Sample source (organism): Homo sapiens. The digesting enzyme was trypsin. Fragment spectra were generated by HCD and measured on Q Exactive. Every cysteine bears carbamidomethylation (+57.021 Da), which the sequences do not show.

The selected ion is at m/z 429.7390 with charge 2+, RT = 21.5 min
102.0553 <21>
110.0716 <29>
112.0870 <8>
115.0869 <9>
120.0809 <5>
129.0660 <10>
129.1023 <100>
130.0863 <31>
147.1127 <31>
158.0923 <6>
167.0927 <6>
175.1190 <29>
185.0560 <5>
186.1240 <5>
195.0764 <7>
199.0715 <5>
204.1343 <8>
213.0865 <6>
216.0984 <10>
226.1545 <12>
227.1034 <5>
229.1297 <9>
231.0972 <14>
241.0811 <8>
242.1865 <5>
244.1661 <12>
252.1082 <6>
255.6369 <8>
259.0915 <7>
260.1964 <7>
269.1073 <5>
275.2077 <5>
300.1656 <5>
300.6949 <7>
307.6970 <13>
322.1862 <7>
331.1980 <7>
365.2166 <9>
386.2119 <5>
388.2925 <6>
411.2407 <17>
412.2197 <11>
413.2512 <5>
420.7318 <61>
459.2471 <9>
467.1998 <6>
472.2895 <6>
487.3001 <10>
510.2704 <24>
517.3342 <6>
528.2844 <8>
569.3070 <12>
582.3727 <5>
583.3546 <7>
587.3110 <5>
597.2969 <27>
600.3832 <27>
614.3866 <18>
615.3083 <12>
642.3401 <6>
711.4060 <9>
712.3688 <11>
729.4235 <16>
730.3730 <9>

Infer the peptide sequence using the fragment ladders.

Precursor: m/z 429.7390; charge: 2+; neutral mass: 857.463 Da.

Stepping through the y ions from the C-terminus, beginning from water plus a proton (19.018):
y1 147.1127: +128.0949 = K
y2 244.1661: +97.0534 = P
y3 331.1980: +87.0319 = S
y4 487.3001: +156.1021 = R
y5 600.3832: +113.0831 = L/I
y6 729.4235: +129.0403 = E
Delta mass, final y ion to intact peptide (MH+): 129.05 = E

Beginning at a proton (1.007), read the b ions from the N-terminus:
b2 259.0915: +258.0842 = perhaps E + E
b4 528.2844: +269.1929 = tentatively L/I + R, order unknown
b5 615.3083: +87.0239 = S
b6 712.3688: +97.0605 = P
Last b ion to whole peptide (MH+, less water): 128.09 = K

EELRSPK is the matched peptide, and its calculated mass is 857.461 Da. Note that the steps do not separate L from I.

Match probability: 99%
Ions assigned:
ion	m/z
y(1)	147.1127
y(2)	244.1661
y(3)	331.1980
y(4)	487.3001
y(5)	600.3832
y(5)^2	300.6949
y(6)	729.4235
y(6)^2	365.2166
b(2)	259.0915
b(4)	528.2844
b(5)	615.3083
b(6)	712.3688
y(1)-H2O	129.1023
y(1)-NH3	130.0863
y(2)-H2O	226.1545
y(5)-H2O	582.3727
y(5)-NH3	583.3546
b(2)-H2O	241.0811
b(4)-H2O	510.2704
b(4)-H2O^2	255.6369
b(5)-H2O	597.2969
a(1)	102.0553
a(2)	231.0972
a(5)	587.3110
prec-H2O^2	420.7318
imm R-NH3	112.0870